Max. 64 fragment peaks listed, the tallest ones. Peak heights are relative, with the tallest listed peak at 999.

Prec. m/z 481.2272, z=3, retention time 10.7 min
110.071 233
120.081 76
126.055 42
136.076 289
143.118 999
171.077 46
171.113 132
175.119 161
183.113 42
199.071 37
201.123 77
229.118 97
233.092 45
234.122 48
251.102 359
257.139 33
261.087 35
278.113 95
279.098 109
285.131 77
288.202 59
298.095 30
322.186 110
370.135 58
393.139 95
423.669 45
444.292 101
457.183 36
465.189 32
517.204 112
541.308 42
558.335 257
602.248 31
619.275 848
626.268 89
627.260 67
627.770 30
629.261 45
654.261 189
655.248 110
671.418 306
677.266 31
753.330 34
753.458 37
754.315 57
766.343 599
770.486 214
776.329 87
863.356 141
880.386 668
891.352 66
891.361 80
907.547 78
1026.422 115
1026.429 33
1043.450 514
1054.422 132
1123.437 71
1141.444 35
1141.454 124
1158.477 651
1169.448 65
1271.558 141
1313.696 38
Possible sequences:
1. GLIDYNFHC(cam)FR [0.99]
PTMs: carbamidomethylation on C9; Molecular formula: C66H92N18O17S; Precursor error: -0.8 ppm; Bonds covered: 8 of 10; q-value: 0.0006; Observed mass: 1440.660 Da; Residues the ladder does not order: G1-L2, H8-C9
Fragment ions: imm. H at 110.07, imm. F at 120.08, imm. Y at 136.08, a2 at 143.12, b2 at 171.11, y1 at 175.12, internal ID-CO at 201.12, internal ID at 229.12, internal DY-CO at 251.10, internal FH-CO at 257.14, internal YN at 278.11, internal DY at 279.10, internal FH at 285.13, internal HC(cam) at 298.10, y2 at 322.19, internal DYN at 393.14, y3-NH3 at 465.19, y4-NH3 at 602.25, y4 at 619.28, y9-NH3(2+) at 627.77, y5 at 766.34, y6-NH3 at 863.36, y6 at 880.39, y7-NH3 at 1026.42, y7 at 1043.45, y8-NH3 at 1141.45, y8 at 1158.48, y9 at 1271.56

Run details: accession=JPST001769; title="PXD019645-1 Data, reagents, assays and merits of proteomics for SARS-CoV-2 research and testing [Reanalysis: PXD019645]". Digested with trypsin. The peptides were measured on Orbitrap Fusion Lumos.